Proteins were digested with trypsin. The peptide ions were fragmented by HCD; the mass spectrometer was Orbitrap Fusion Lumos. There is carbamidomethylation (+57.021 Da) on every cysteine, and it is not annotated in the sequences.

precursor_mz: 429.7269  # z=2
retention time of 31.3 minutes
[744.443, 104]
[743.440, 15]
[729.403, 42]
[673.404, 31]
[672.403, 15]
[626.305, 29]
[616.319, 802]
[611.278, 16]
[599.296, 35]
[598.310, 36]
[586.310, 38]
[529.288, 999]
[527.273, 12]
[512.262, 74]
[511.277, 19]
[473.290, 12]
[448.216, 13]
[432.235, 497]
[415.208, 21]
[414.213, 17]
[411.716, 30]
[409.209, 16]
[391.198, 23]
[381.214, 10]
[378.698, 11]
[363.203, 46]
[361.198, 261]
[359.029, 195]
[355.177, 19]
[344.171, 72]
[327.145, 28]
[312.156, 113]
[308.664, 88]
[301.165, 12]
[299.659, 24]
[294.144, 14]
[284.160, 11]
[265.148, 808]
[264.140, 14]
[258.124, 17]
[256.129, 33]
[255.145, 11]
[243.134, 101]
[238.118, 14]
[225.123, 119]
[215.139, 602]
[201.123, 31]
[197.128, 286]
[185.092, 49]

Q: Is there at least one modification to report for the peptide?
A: Negative.

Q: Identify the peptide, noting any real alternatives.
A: ELSPAWR
How sure: very high

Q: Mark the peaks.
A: 185.092 is internal-SP, 201.123 is internal-LS, 215.139 is a2, 225.123 is b2-H2O, 238.118 is internal-SPA-H2O, 243.134 is b2, 256.129 is internal-SPA, 258.124 is internal-AW, 265.148 is y4²⁺, 299.659 is y5-H2O²⁺, 308.664 is y5²⁺, 312.156 is b3-H2O, 344.171 is y2-NH3, 355.177 is internal-PAW, 361.198 is y2, 409.209 is b4-H2O, 415.208 is y3-NH3, 432.235 is y3, 511.277 is y4-H2O, 512.262 is y4-NH3, 529.288 is y4, 598.310 is y5-H2O, 599.296 is y5-NH3, 616.319 is y5, 729.403 is y6

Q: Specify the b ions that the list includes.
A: b2.

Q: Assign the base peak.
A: Peak at m/z 529.288, assigned y4: the last 4 residues (PAWR), charge 1+.

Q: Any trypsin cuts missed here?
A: Missed sites: 0.